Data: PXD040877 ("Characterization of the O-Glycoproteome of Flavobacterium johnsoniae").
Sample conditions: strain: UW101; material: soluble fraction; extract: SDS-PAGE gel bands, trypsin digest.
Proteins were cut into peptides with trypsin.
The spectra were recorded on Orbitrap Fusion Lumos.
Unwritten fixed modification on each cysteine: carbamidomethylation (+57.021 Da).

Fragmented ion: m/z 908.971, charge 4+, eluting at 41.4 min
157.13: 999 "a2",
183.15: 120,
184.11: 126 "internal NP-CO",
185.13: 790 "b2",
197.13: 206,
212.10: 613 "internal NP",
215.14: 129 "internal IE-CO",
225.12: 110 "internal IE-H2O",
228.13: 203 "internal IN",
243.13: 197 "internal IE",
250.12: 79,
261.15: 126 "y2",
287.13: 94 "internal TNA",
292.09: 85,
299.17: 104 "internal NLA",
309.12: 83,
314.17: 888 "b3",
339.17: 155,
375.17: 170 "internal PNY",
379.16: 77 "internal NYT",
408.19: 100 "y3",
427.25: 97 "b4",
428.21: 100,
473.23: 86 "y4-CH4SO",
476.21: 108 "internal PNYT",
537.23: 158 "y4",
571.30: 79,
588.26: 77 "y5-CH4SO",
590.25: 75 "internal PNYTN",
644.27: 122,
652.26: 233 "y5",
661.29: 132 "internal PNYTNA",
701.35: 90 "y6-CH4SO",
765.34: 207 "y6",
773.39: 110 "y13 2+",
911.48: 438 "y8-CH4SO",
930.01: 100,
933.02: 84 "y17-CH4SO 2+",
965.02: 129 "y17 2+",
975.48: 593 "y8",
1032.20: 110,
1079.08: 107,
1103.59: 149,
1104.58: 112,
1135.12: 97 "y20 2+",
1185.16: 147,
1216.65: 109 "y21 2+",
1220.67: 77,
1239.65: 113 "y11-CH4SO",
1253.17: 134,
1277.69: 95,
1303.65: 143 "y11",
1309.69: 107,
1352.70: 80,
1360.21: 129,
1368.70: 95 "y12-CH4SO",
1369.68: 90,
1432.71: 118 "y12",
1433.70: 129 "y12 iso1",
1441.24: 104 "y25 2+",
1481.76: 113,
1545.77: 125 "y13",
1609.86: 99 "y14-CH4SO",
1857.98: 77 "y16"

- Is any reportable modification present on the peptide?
  Yes. What should be reported: oxidation on M30.

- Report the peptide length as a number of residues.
  Its length is 32 residues.

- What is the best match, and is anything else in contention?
  * AIEINPNYTNAYLNLAALKLEAEKPIIDEM[Oxidation]NK (prob. 99%)

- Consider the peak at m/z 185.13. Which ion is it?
  The identity of the m/z 185.13 peak is b2: the first 2 residues (AI), charge 1+.